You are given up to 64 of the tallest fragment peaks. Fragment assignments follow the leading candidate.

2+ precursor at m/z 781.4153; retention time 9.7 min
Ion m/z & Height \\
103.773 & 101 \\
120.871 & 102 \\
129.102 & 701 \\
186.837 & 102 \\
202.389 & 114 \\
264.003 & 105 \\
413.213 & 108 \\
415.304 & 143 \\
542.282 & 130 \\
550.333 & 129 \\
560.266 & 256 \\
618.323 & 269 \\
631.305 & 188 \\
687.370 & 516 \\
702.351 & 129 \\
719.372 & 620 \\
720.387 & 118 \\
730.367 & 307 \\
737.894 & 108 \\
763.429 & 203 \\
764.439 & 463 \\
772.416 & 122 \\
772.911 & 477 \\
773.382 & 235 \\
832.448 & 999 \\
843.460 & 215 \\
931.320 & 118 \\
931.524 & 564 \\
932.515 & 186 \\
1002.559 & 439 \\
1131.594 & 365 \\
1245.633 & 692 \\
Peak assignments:
m/z 618.323: y6
m/z 719.372: y7 +T
m/z 832.448: y8 +I
m/z 931.524: y9 +V
m/z 1002.559: y10 +A
m/z 1131.594: y11 +E
m/z 1245.633: y12 +N
m/z 687.370: y13++ +K
m/z 737.894: y14++ +T
m/z 560.266: b5
m/z 631.305: b6 +A
m/z 730.367: b7 +V
m/z 843.460: b8 +I
m/z 129.102: y1-H2O
m/z 702.351: y7-NH3
m/z 413.213: b4-H2O
m/z 772.416: p-H2O++
m/z 772.911: p-NH3++
First choice: STKNEAVITGANTQK, probability 99%
Modifications: none
Elemental formula: C64H112N20O25
Theoretical neutral mass: 1560.8107 Da
Precursor error: +3.4 ppm
Share of listed intensity explained: 76%
Bond coverage: 9 of 14
Observed mass: 1560.816 Da
Order not shown by the fragments: G10-K15

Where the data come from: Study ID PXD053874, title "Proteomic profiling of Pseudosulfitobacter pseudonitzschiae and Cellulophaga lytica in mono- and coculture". Species listed for the study: Cellulophaga lytica and Pseudosulfitobacter pseudonitzschiae. The sample: material: cells from agar colonies; medium: RMAR agar (1.2% agar). Digested with trypsin. Instrument = Orbitrap Exploris 480; fragmentation = HCD.